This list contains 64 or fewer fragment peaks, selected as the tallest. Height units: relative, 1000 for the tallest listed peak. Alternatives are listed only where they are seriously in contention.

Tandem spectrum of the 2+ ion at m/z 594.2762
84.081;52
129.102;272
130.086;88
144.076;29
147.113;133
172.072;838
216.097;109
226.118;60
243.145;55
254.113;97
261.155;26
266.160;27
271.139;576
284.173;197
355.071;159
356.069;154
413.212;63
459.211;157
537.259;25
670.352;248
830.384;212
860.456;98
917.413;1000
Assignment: NGVSC[Carbamidomethyl]GSIEHK
Certainty: uncertain
Competing matches: NGVSC[Carbamidomethyl]GSLEHK, uncertain
Mass alone cannot separate the I and L versions.
Precursor neutral mass: 1186.538 Da
Fragment matches (top candidate): y1 = 147.113; y2 = 284.173; y3 = 413.212; y6 = 670.352; y7 = 830.384; y8 = 917.413; y8^2+ = 459.211; y10^2+ = 537.259; b2 = 172.072; b3 = 271.139; y1-18 = 129.102; y1-17 = 130.086; y2-18 = 266.160; b3-17 = 254.113; a2 = 144.076; a3 = 243.145; imm. K-17 = 84.081

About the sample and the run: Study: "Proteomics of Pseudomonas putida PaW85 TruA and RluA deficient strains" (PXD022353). In terms of species, the sample is from Pseudomonas putida KT2440. Proteins were subjected to digestion with trypsin. Instrument used: LTQ Orbitrap XL.